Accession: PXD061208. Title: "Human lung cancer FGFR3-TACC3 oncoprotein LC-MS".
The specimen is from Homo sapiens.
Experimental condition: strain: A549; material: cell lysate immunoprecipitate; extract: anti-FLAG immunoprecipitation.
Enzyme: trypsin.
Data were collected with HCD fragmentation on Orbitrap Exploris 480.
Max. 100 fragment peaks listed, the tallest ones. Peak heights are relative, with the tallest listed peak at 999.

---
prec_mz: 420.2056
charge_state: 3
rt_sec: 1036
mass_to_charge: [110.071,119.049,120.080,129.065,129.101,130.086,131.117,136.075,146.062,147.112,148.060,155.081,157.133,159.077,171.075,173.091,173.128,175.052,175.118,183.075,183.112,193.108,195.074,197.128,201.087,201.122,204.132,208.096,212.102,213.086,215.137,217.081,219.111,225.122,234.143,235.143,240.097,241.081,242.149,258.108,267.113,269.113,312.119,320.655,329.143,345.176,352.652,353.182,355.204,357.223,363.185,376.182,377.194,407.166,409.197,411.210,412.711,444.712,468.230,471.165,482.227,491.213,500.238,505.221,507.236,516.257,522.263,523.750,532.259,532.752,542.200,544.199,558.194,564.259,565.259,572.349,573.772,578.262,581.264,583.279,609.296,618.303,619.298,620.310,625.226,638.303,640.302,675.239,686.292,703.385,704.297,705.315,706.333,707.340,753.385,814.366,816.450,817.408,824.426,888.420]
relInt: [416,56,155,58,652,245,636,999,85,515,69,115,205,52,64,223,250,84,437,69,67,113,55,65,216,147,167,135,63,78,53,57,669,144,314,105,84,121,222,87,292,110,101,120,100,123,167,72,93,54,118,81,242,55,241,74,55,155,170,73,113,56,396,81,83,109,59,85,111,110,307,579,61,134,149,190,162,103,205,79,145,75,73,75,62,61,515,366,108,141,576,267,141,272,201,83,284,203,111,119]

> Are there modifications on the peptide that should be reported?
Yes, as follows: oxidation on M7.

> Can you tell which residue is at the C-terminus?
Lysine, written K.

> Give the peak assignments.
129.101	y(1)-H2O
704.297	y(6)
147.112	y(1)
640.302	y(6)-CH4SO
110.071	immonium H
500.238	y(4)
234.143	y(2)
130.086	y(1)-NH3
377.194	y(7)-CH4SO++
409.197	y(7)++
173.091	y(3)-H2O++
242.149	b(2)
753.385	y(7)-CH4SO
352.652	y(6)++
444.712	y(8)++
225.122	b(2)-NH3
564.259	y(10)-H2O++
345.176	y(3)-H2O
320.655	y(6)-CH4SO++
888.420	y(8)
363.185	y(3)
482.227	y(4)-H2O
824.426	y(8)-CH4SO
686.292	y(6)-H2O
329.143	int QEA
583.279	y(5)-CH4SO
471.165	int GM(ox)HE
353.182	b(3)-H2O
412.711	y(8)-CH4SO++

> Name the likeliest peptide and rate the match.
1) LQEALGM(ox)HESK (confidence 0.99)

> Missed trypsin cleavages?
Zero.

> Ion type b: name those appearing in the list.
b2.